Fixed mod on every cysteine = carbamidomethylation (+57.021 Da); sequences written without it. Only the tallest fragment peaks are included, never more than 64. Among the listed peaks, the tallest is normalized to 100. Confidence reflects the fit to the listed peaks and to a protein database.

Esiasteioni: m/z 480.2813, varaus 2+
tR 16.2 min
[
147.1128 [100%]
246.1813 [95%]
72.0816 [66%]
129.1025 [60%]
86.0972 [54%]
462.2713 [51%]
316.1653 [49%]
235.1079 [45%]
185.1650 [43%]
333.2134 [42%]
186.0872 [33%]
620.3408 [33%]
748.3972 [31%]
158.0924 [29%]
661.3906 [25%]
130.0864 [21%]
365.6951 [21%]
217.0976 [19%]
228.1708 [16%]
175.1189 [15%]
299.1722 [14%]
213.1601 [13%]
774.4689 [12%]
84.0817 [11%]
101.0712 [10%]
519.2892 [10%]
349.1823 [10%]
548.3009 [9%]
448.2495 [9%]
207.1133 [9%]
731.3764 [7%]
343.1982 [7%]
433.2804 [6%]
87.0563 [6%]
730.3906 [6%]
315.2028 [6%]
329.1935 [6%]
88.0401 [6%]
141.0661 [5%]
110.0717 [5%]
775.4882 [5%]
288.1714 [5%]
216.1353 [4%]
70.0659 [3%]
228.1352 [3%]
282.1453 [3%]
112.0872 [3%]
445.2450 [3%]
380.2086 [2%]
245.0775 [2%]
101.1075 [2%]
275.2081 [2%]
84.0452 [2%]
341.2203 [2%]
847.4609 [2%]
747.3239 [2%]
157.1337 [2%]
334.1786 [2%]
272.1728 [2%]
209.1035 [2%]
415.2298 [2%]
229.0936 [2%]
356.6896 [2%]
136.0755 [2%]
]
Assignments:
y1	147.1128
y1-H2O	129.1025
imm. L/I	86.0972
b2	186.0872
a2	158.0924
y6	661.3906
y1-NH3	130.0864
b3	299.1722
y7	774.4689
imm. K-NH3	84.0817
y5	548.3009
y4	433.2804
a1	87.0563
imm. D	88.0401
b3-NH3	282.1453
imm. K	101.1075
y2	275.2081
Shortlist:
- NAILDASKK (0.99)
Precursor error: +3.4 ppm | Cleavages seen: 6 of 8 | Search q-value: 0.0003 | Protein: HTH-type transcriptional regulator (FRAAL3562, Q0RJV5) | Protein's organism: Frankia alni | Neutral mass: 958.548 Da
Further peaks fit a co-eluting peptide: IVQTAVSSR (2+), giving y1 175.1189, b2 213.1601, b3 341.2203, y3 349.1823, y4 448.2495, y5 519.2892, y6 620.3408, y7 748.3972, y8 847.4609

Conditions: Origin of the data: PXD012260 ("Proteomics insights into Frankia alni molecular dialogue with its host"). In terms of species, the sample is from Frankia alni ACN14a. Sample conditions: strain: ACN14a. The proteins underwent trypsin digestion. Note that the instrument was Q Exactive.